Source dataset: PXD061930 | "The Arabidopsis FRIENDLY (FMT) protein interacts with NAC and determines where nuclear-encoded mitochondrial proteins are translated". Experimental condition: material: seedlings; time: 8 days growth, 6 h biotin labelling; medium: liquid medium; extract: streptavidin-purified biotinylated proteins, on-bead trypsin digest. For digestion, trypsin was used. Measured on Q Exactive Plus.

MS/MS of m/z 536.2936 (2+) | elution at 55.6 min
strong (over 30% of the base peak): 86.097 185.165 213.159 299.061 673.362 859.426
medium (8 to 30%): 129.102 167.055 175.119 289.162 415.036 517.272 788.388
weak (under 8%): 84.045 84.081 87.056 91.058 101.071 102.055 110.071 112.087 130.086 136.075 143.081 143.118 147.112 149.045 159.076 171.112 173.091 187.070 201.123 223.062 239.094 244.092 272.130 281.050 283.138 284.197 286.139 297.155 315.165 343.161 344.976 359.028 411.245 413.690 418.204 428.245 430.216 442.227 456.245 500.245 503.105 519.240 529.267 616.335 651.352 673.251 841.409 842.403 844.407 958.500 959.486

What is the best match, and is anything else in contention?
LVADGVVENR (0.99)

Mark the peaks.
175.119 (y1) | 289.162 (y2) | 418.204 (y3) | 517.272 (y4) | 616.335 (y5) | 673.362 (y6) | 788.388 (y7) | 859.426 (y8) | 430.216 (y8 2+) | 958.500 (y9) | 213.159 (b2) | 284.197 (b3) | 456.245 (b5) | 500.245 (y4-NH3) | 841.409 (y8-H2O) | 842.403 (y8-NH3) | 185.165 (a2) | 143.118 (int(VA-CO)) | 159.076 (int(AD-CO)) | 171.112 (int(VA)) | 187.070 (int(AD)) | 244.092 (int(EN)) | 286.139 (int(VAD)) | 343.161 (int(VEN)) | 442.227 (int(VVEN)) | 84.045 (immonium E-H2O) | 86.097 (immonium L/I) | 87.056 (immonium N) | 102.055 (immonium E) | 112.087 (immonium R-NH3)

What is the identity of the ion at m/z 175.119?
Peak at m/z 175.119, assigned y1: the last residue (R), charge 1+.

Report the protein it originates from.
Mitogen-activated protein kinase kinase kinase 1 (MEKK1, Q39008), residues 180 to 189 (other genes whose proteins hold it: 4).

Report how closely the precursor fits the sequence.
The m/z should be 536.2933 in theory, so the error is +0.6 ppm.